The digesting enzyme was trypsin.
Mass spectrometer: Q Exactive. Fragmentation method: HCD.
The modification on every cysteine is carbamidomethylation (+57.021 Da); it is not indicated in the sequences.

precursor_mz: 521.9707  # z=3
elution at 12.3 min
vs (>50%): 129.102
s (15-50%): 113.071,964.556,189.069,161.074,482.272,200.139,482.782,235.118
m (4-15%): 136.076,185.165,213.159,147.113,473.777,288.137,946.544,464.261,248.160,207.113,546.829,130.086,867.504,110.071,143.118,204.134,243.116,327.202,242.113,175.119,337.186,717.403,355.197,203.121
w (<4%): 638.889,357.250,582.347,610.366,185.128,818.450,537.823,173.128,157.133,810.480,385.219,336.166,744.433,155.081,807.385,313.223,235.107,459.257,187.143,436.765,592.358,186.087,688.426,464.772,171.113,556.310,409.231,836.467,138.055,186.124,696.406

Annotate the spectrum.
147.113 → y1
248.160 → y2
385.219 → y3
482.272 → y4
610.366 → y5
810.480 → y7
867.504 → y8
964.556 → y9
482.782 → y9²⁺
546.829 → y10²⁺
582.347 → y11²⁺
638.889 → y12²⁺
688.426 → y13²⁺
189.069 → b2
288.137 → b3
129.102 → y1-H2O
130.086 → y1-NH3
464.261 → y4-H2O
592.358 → y5-H2O
946.544 → y9-H2O
473.777 → y9-H2O²⁺
537.823 → y10-H2O²⁺
161.074 → a2
155.081 → PG internal
157.133 → LA-CO internal
185.128 → LA internal
185.165 → VL-CO internal
200.139 → AK internal
213.159 → VL internal
235.118 → PH internal
242.113 → PGS internal
313.223 → LAK internal
336.166 → PHT internal
355.197 → PGSI internal
110.071 → imm H

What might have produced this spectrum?
#1 GMVLAKPGSIKPHTK	99%